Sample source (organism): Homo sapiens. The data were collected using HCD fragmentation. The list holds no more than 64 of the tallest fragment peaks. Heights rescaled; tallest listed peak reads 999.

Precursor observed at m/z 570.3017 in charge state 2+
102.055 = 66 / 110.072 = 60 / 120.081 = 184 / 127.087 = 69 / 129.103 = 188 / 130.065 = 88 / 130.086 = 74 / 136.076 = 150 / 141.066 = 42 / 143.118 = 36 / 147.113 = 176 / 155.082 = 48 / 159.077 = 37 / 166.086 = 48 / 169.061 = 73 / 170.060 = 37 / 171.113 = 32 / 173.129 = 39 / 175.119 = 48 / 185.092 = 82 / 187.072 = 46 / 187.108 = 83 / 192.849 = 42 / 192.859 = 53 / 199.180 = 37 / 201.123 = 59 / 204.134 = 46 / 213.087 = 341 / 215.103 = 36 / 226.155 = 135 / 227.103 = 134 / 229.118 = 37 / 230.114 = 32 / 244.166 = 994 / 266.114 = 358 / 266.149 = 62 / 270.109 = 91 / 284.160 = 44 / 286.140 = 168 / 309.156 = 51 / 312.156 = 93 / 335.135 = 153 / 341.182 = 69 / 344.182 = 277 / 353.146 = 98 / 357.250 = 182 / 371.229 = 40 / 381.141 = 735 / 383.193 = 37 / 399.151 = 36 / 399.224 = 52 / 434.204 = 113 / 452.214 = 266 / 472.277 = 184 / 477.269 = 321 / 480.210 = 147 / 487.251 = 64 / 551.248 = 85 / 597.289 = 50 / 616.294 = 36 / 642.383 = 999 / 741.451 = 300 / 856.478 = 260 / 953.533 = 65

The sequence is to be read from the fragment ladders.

With m/z 570.3017 and charge 2+, the precursor has a neutral mass of 1138.589 Da.

In the y series, reading runs from the C-terminus and begins at water plus a proton (19.018):
y1 147.113: +128.095 = K
y2 244.166: +97.053 = P
y3 357.250: +113.084 = L/I
y4 472.277: +115.027 = D
y6 642.383: +170.106 = possibly A + V, or G + L/I
y7 741.451: +99.068 = V
y8 856.478: +115.027 = D
y9 953.533: +97.055 = P
Last y ion to MH+: 186.06 = possibly W, or A + D, or E + G

The b ions, taken from the N-terminus, build up from a proton (1.007):
b 187.072: +186.065 = possibly W, or A + D, or E + G
b 399.151: +212.079 = possibly D + P

Putting the steps together: <186.065>PDV<170.106>DLPK. This is not a full sequence. Mass does not tell L from I, so L stands for either.

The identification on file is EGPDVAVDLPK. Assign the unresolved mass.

EG weighs 186.064, for the gap of 186.065.
AV weighs 170.106, for the gap of 170.106.
Peptide mass: 1138.587 Da (calculated).

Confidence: 99%
Identified fragments: a(1) (102.055) | GP-28 internal (127.087) | y(1)-18 (129.103) | y(1)-17 (130.086) | VA-28 internal (143.118) | y(1) (147.113) | GP internal (155.082) | a(2) (159.077) | b(2)-18 (169.061) | VA internal (171.113) | PD-28 internal (185.092) | b(2) (187.072) | DV-28 internal (187.108) | DL-28 internal (201.123) | PD internal (213.087) | DV internal (215.103) | y(2)-18 (226.155) | DL internal (229.118) | y(2) (244.166) | b(3)-18 (266.114) | GPD internal (270.109) | DVA internal (286.140) | PDV internal (312.156) | y(3) (357.250) | y(7)^2+ (371.229) | b(4)-18 (381.141) | PDVA internal (383.193) | b(4) (399.151) | AVDL internal (399.224) | y(4) (472.277) | y(9)^2+ (477.269) | b(5)-18 (480.210) | b(6)-18 (551.248) | PDVAVD internal (597.289) | y(6) (642.383) | y(7) (741.451) | y(8) (856.478) | y(9) (953.533)